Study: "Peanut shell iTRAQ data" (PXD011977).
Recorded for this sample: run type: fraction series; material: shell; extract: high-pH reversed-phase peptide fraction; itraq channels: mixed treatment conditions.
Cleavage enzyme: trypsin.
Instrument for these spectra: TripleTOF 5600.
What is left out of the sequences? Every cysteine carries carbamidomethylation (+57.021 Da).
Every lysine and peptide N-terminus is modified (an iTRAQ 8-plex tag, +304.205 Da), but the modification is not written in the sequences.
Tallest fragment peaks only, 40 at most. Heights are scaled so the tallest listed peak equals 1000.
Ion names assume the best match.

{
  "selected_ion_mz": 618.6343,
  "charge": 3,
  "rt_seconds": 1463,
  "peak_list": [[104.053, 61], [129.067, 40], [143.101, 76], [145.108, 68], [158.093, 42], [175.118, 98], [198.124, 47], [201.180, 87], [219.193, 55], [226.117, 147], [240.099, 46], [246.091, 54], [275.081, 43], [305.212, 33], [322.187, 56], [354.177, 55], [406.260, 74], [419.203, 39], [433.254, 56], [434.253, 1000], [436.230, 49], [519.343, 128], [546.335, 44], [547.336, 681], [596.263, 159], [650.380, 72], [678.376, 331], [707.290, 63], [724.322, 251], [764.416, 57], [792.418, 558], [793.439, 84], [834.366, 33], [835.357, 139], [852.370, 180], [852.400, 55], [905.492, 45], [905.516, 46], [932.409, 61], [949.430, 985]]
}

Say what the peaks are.
| m/z | ion |
|---|---|
| 175.118 | y1 +R |
| 322.187 | y2 +F |
| 436.230 | y3 +N |
| 596.263 | y4 +C |
| 724.322 | y5 +Q |
| 852.370 | y6 +Q |
| 949.430 | y7 +P |
| 434.253 | b1 +E |
| 547.336 | b2 +L |
| 678.376 | b3 +M |
| 792.418 | b4 +N |
| 905.516 | b5 +L |
| 158.093 | y1-NH3 |
| 419.203 | y3-NH3 |
| 707.290 | y5-NH3 |
| 835.357 | y6-NH3 |
| 932.409 | y7-NH3 |
| 406.260 | a1 |
| 519.343 | a2 |
| 650.380 | a3 |
| 198.124 | int. PQ-CO |
| 226.117 | int. PQ |
| 246.091 | int. MN |
| 275.081 | int. CN |
| 354.177 | int. PQQ |
| 104.053 | immonium M |
| 305.212 | cleaved tag |

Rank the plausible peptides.
ELMNLPQQCNFR - 99%